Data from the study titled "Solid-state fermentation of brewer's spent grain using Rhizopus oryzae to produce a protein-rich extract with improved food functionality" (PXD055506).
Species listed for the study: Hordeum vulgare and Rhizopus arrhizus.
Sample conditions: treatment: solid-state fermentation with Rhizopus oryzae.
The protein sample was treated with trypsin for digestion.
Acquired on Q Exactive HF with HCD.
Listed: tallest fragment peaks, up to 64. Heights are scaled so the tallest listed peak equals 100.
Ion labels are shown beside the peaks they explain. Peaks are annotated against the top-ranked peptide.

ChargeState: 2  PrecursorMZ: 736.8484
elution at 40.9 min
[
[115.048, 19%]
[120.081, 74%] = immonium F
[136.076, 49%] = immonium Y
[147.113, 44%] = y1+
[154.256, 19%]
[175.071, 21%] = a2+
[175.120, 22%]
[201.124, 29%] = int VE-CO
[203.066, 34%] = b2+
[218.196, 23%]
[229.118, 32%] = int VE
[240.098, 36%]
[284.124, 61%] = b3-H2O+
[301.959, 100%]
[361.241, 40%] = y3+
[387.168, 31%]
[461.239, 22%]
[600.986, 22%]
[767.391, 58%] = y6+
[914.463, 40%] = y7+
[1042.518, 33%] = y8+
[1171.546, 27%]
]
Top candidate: DSVEQFYQDTLK [99%]
Calculated mass: 1471.6831 Da; Precursor mass error: -0.6 ppm; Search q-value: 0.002; Observed mass: 1471.682 Da